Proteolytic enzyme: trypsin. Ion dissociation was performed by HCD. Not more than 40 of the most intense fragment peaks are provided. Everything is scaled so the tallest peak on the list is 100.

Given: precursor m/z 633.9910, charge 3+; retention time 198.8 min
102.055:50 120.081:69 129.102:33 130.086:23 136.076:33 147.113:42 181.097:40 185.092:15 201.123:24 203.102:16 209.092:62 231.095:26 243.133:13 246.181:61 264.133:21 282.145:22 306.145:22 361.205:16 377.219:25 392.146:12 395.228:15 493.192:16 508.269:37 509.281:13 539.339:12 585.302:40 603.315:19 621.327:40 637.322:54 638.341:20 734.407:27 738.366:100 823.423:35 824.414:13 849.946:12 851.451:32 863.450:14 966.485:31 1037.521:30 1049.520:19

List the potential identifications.
1) EPPPSLLEADLTEFDVK, 0.99

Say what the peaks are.
147.113: y1, 246.181: y2, 361.205: y3, 508.269: y4, 637.322: y5, 738.366: y6, 851.451: y7, 966.485: y8, 1037.521: y9, 621.327: b6, 734.407: b7, 863.450: b8, 1049.520: b10, 129.102: y1-H2O, 130.086: y1-NH3, 209.092: b2-H2O, 306.145: b3-H2O, 603.315: b6-H2O, 102.055: a1, 185.092: internal PS, 201.123: internal SL, 243.133: internal LE, 264.133: internal PPS-H2O, 282.145: internal PPS, 392.146: internal EFD, 395.228: internal PPSL, 493.192: internal TEFD, 120.081: F immonium

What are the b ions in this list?
b6, b7, b8 and b10.